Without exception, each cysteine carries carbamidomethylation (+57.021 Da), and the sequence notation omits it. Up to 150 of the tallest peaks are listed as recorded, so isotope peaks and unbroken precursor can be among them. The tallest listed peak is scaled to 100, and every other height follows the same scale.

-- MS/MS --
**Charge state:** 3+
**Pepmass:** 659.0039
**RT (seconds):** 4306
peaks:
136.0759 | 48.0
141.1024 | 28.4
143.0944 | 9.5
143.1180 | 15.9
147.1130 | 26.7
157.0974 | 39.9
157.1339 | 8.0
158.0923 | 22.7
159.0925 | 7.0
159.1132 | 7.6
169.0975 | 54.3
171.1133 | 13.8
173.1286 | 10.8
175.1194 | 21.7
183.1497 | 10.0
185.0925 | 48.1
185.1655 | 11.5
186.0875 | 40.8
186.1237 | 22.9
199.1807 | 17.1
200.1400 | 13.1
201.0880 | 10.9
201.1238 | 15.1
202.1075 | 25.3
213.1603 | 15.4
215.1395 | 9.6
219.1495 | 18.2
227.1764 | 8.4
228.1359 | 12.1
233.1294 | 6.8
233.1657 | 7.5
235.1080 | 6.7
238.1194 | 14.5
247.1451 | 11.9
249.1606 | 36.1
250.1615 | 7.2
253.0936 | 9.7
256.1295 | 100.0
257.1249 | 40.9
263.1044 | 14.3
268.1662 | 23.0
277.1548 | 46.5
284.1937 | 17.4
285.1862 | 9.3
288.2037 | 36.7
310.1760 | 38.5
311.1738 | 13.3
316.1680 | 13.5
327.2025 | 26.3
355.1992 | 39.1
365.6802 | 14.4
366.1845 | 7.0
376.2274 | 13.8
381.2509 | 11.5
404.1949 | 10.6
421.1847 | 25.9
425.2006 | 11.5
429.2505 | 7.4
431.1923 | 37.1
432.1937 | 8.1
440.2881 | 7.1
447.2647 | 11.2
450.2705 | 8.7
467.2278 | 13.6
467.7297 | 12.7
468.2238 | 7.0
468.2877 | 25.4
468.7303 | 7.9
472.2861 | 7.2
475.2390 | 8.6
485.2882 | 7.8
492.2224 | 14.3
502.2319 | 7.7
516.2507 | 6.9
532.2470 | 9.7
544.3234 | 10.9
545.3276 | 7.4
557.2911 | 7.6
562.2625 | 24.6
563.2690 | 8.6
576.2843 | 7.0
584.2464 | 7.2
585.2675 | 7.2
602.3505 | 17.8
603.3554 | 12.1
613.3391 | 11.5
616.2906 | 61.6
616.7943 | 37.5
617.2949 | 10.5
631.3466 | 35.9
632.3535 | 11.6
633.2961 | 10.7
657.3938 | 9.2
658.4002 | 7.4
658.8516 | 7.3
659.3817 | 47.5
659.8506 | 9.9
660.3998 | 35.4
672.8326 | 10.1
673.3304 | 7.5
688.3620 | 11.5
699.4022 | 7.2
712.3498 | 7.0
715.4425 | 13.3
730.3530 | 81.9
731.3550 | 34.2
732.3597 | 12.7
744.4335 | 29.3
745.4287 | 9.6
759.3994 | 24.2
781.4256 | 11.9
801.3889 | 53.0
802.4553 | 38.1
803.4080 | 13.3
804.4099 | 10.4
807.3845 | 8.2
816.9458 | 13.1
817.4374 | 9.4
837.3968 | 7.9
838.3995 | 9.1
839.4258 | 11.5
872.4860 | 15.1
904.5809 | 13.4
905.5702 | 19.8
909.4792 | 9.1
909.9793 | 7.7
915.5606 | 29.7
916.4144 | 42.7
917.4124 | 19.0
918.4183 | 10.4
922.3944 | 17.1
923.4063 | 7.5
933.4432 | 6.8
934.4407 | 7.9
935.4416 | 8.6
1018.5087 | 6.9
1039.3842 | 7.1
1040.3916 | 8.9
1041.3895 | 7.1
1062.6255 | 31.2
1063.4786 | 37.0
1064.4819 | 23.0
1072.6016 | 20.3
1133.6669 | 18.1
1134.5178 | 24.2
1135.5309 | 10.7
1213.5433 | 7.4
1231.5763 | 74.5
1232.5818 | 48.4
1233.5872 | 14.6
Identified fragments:
- y1 +K, 147.1130
- y2 +Y, 310.1760
- y3 +D, 425.2006
- y4 +H, 562.2625
- y5 +A, 633.2961
- y6 +P, 730.3530
- y6++, 365.6802
- y7 +A, 801.3889
- y8 +D, 916.4144
- y9 +F, 1063.4786
- y9++, 532.2470
- y10 +A, 1134.5178
- y11 +P, 1231.5763
- y11++, 616.2906
- y12++ +L, 672.8326
- b2 +SP, 185.0925
- b3 +A, 256.1295
- b4 +V, 355.1992
- b6 +LY, 631.3466
- b7 +L, 744.4335
- b3-H2O, 238.1194
- b5-H2O, 450.2705
- b6-H2O, 613.3391
- a2, 157.0974
- a3, 228.1359
- a4, 327.2025
- a6, 603.3554
- internal-PA-CO, 141.1024
- internal-AV-CO, 143.1180
- internal-PA, 169.0975
- internal-AV, 171.1133
- internal-VL-CO, 185.1655
- internal-VL, 213.1603
- internal-FD-CO, 235.1080
- internal-LY-CO, 249.1606
- internal-HD, 253.0936
- internal-FD, 263.1044
- internal-PAV, 268.1662
- internal-LY, 277.1548
- internal-PAF, 316.1680
- internal-PAVL, 381.2509
- internal-PAHD, 421.1847
- internal-LPAF, 429.2505
- internal-PAFD, 431.1923
- internal-PAFDA, 502.2319
- internal-PAHDY, 584.2464
- internal-PAVLYL, 657.3938
- Y immonium, 136.0759
- internal-LY-CO 13C, 250.1615
- y6++ 13C, 366.1845
- internal-PAFD 13C, 432.1937
- y4 13C, 563.2690
- y11++ 13C, 616.7943
- y11++ 13C2, 617.2949
- b6 13C, 632.3535
- internal-PAVLYL 13C, 658.4002
- y12++ 13C, 673.3304
- y6 13C, 731.3550
- y6 13C2, 732.3597
- y8 13C, 917.4124
- y8 13C2, 918.4183
- y9 13C, 1064.4819
- y10 13C, 1135.5309
- y11 13C, 1232.5818
- y11 13C2, 1233.5872
First choice: SPAVLYLPAFDAPAHDYK (confidence 0.99)
Mods: none
Elemental formula: C94H135N21O26
Theoretical neutral mass: 1973.9887 Da
Bond coverage: 15 of 17
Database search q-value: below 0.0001
Protein: Alpha/beta hydrolase fold (Esi_0030_0156, D8LKL7)
Organism: Ectocarpus siliculosus
Neutral mass: 1973.990 Da
Order not fixed by the main ion series: S1-P2, L5-Y6
Likely interfering peptide: NAAFLSLGGEIVK/2 at m/z 659.87, with b2 186.0875, b3 257.1249, b4 404.1949, y5 545.3276, y6 602.3505, y10 1062.6255

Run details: Organism of origin: Ectocarpus siliculosus. Conditions of this sample: strain: Ec32; material: histones from isolated nuclei; extract: acid-extracted histones, SDS-PAGE gel band, protease digest. The digesting enzyme was trypsin. The mass spectrometer used was Q Exactive HF-X, with HCD as the fragmentation method.